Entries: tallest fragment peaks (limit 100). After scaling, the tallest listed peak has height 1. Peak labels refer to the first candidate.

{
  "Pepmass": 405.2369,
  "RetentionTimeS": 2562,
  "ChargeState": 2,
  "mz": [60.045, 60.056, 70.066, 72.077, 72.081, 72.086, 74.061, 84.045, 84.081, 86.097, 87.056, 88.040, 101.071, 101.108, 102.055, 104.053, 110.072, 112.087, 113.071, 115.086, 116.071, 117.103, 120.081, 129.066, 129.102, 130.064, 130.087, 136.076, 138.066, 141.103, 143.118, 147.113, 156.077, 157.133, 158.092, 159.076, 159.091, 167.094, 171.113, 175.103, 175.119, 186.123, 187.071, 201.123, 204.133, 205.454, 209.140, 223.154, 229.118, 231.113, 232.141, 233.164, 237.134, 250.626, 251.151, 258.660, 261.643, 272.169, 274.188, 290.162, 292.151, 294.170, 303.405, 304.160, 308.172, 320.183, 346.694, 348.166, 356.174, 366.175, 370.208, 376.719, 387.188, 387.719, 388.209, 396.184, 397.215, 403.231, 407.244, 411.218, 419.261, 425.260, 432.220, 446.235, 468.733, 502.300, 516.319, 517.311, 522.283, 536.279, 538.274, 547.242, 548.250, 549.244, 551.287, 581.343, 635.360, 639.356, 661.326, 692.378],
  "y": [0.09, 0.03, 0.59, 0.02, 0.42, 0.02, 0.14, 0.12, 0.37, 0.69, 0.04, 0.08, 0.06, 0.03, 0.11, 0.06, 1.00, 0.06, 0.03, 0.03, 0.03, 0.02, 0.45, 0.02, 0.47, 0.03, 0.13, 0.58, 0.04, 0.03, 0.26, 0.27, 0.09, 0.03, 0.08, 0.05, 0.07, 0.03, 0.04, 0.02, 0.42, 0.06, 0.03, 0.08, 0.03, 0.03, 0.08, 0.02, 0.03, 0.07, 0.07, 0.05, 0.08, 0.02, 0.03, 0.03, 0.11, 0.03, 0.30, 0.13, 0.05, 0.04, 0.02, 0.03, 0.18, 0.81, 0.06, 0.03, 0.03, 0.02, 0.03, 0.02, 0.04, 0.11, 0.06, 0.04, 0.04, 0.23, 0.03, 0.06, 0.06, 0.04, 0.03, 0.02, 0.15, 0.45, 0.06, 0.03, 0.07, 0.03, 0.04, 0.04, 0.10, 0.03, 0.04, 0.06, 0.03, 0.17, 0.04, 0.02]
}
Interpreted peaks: 72.081 (V immonium) | 84.045 (E-H2O immonium) | 86.097 (L/I immonium) | 102.055 (E immonium) | 110.072 (H immonium) | 112.087 (R-NH3 immonium) | 143.118 (a(2)) | 158.092 (y(1)-NH3) | 171.113 (b(2)) | 175.119 (y(1)) | 201.123 (internal-VE-CO) | 209.140 (internal-HV-CO) | 223.154 (internal-LH-CO) | 229.118 (internal-VE) | 237.134 (internal-HV) | 251.151 (internal-LH) | 274.188 (y(2)) | 290.162 (b(3)-H2O) | 308.172 (b(3)) | 320.183 (y(5) 2+) | 348.166 (internal-HVE-H2O) | 366.175 (internal-HVE) | 376.719 (y(6) 2+) | 403.231 (y(3)) | 407.244 (b(4)) | 502.300 (y(4)) | 536.279 (b(5)) | 635.360 (b(6)) | 639.356 (y(5))
Interpretation: GLHVEVR
Confidence in the match: confident, 98%
Calculated mass: 808.4555 Da; Precursor error: +4.6 ppm; Backbone bonds with an ion: 6 of 6; Protein: ATPase MORC2 (MORC2, Q9Y6X9); Position in protein: 796-802; Species: Homo sapiens; Observed mass: 808.459 Da; Order taken from the database: none

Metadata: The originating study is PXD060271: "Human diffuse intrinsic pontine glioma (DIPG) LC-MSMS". The analysed material came from Homo sapiens. Sample details: material: cells; extract: anti-Flag immunoprecipitation. Proteins were proteolysed with trypsin. Spectra were recorded on Q Exactive HF using HCD fragmentation.